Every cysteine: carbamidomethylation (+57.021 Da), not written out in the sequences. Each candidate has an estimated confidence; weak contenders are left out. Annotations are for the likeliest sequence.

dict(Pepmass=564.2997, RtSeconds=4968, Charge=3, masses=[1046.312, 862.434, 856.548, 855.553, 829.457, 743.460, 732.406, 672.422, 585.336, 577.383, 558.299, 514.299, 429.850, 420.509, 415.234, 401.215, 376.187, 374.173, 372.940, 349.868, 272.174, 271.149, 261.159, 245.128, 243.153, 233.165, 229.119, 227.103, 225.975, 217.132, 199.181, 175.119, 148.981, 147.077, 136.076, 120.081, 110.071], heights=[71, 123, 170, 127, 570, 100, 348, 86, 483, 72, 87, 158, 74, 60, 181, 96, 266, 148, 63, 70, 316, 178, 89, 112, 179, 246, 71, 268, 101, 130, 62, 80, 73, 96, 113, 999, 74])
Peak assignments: 120.081: imm(F), 175.119: y1, 217.132: internal-FP-CO, 227.103: internal-PE, 229.119: internal-ID, 233.165: a2, 245.128: internal-FP, 261.159: b2, 272.174: y2, 374.173: internal-PEF, 376.187: b3, 401.215: y3, 415.234: y7^2, 514.299: y4, 558.299: p-H2O^3, 585.336: y5, 732.406: y6, 829.457: y7, 862.434: b7
Leading candidate: FIDLPEFPFALEPR
How sure: 99%
Modified residues: none | Calculated monoisotopic mass: 1689.8766 Da | Mass error: +0.4 ppm | Share of listed intensity explained: 73% | Cleavages seen: 9 of 13 | Precursor neutral mass: 1689.877 Da | Order not fixed by the main ion series: F1-I2, L4-F7

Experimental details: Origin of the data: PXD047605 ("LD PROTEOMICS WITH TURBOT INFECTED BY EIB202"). Organism of origin: Scophthalmus maximus. Conditions of this sample: material: liver lipid droplets; time: 48 hours post-injection; treatment: PBS injection (control). The digesting enzyme was trypsin. Mass spectrometer: Q Exactive HF. Fragmentation method: HCD.